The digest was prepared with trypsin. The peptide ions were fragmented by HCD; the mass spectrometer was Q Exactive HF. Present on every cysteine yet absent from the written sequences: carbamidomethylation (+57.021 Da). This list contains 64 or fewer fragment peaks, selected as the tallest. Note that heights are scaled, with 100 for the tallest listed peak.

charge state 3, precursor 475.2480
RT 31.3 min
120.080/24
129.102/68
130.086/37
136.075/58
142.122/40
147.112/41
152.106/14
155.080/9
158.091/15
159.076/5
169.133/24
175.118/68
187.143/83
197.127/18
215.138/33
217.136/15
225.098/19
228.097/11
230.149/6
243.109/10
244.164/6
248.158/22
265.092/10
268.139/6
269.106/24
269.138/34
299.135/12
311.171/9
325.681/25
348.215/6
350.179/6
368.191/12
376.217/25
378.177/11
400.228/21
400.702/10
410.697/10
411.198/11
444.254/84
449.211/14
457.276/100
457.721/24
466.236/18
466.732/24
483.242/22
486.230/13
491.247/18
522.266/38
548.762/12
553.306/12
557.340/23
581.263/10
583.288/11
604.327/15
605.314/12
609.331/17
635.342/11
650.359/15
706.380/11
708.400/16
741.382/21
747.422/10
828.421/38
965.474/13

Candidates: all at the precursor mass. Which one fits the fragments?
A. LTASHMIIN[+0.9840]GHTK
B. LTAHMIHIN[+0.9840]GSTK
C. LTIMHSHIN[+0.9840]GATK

Answer C: LTIMHSHIN[+0.9840]GATK. b and y ions with a match: 4 for A, 4 for B and 11 for C.

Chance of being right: 99%
Explained peaks:
* 129.102 = y1-H2O
* 130.086 = y1-NH3
* 147.112 = y1
* 187.143 = a2
* 197.127 = b2-H2O
* 215.138 = b2
* 230.149 = y2-H2O
* 248.158 = y2
* 376.217 = y4
* 483.242 = y9^2
* 491.247 = y5
* 548.762 = y10^2
* 604.327 = y6
* 741.382 = y7
* 828.421 = y8
* 965.474 = y9